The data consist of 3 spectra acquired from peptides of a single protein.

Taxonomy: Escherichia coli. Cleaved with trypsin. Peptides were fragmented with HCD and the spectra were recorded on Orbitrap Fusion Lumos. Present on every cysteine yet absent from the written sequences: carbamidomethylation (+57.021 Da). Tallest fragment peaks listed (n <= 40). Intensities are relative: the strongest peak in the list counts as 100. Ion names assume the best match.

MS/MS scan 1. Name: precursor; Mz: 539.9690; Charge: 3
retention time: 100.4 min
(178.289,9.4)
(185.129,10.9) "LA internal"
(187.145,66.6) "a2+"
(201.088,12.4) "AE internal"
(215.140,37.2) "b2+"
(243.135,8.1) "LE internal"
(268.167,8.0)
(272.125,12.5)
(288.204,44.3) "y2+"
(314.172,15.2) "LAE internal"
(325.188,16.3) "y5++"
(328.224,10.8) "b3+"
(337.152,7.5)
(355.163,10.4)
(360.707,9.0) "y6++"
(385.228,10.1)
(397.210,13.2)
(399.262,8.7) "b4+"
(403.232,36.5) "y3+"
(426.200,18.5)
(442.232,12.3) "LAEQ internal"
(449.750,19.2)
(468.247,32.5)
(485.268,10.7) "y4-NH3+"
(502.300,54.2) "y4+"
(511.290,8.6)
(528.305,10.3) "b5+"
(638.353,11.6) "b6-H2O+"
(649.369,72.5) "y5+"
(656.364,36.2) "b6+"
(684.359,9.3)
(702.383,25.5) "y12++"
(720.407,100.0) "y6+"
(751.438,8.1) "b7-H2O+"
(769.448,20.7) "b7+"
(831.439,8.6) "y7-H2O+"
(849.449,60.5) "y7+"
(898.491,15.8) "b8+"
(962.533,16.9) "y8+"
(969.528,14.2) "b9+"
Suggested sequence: TILAEQLEAFVDLR, probability 0.99

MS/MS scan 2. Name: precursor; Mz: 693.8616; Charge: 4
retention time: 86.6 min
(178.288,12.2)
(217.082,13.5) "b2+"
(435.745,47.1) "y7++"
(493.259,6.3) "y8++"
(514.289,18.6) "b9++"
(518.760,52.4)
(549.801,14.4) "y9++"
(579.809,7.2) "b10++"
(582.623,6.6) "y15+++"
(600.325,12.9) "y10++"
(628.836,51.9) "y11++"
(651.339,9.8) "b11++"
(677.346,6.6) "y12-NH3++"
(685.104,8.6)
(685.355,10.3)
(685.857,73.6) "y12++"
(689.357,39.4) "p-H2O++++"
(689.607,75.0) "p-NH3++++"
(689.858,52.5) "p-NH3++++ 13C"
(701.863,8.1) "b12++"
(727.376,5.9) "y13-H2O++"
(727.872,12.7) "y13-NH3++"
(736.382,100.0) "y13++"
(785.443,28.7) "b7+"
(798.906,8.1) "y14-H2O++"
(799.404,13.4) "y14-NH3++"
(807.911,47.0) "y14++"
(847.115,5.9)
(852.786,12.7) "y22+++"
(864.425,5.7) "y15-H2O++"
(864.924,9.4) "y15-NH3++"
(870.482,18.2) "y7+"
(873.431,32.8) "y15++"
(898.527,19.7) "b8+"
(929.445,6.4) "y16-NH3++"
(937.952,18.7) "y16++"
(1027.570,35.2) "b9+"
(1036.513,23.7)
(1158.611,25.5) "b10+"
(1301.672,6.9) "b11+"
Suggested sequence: TDLDKLVIEME(+14.02)TNGTIDPEEAIRR, probability 0.90

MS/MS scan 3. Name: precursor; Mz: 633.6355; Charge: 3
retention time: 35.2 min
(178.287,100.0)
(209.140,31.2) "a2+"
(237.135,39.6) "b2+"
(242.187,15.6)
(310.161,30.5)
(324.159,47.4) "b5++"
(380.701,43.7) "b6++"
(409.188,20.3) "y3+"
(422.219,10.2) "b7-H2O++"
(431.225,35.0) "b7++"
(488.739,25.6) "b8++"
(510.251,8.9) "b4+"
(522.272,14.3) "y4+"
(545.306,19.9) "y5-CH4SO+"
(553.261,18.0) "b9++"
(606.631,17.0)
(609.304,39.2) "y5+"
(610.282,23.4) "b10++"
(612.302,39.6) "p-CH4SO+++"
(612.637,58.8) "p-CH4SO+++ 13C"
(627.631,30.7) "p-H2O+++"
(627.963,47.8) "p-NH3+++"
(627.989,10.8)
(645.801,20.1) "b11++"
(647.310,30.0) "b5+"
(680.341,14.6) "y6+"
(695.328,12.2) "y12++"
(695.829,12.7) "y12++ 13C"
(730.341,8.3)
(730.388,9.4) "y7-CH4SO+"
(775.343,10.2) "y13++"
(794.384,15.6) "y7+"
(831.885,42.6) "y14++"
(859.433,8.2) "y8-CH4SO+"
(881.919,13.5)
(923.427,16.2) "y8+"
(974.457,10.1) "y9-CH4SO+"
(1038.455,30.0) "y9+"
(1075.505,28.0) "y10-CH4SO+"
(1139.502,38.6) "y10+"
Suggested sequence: HVICHLTDENASISM(+15.99)R, probability 0.99

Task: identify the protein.
DNA-directed RNA polymerase subunit alpha (rpoA, P0A7Z6).

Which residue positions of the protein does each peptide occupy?
HVICHLTDENASISMR (128-143), TDLDKLVIEMETNGTIDPEEAIRR (196-219), TILAEQLEAFVDLR (222-235).

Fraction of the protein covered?
In residues: 54 of 329, or 16%.